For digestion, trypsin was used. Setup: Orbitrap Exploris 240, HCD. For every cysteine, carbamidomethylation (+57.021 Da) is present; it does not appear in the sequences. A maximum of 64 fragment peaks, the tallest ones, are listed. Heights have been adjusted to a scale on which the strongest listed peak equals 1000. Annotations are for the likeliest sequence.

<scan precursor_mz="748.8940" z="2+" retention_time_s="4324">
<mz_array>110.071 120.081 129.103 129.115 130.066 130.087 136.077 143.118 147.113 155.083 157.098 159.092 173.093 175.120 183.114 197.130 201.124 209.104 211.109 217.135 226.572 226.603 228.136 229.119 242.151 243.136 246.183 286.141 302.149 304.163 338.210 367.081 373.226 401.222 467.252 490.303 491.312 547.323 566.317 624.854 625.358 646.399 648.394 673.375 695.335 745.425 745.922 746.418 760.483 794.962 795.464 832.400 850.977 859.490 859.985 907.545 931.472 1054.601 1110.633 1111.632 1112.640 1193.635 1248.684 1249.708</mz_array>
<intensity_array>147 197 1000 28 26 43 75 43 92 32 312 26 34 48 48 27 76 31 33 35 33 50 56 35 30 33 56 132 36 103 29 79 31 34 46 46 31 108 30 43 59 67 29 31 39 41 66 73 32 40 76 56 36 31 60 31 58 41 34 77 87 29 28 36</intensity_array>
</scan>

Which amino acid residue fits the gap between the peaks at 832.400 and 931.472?
It works out to 99.072, which fits valine (V) (residue mass 99.068).

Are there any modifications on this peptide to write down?
Yes, it bears cyclisation to pyroglutamate on the N-terminus.

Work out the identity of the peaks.
mz,ion
175.120,y1
304.163,y2
695.335,y5
832.400,y6
931.472,y7
338.210,b3
467.252,b4
566.317,b5
1193.635,b10
197.130,a2
110.071,immonium H
129.115,immonium R
136.077,immonium Y

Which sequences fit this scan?
[Gln->pyro-Glu]-QIIEVVHYLDER (confident, 99%)

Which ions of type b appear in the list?
b3, b4, b5 and b10.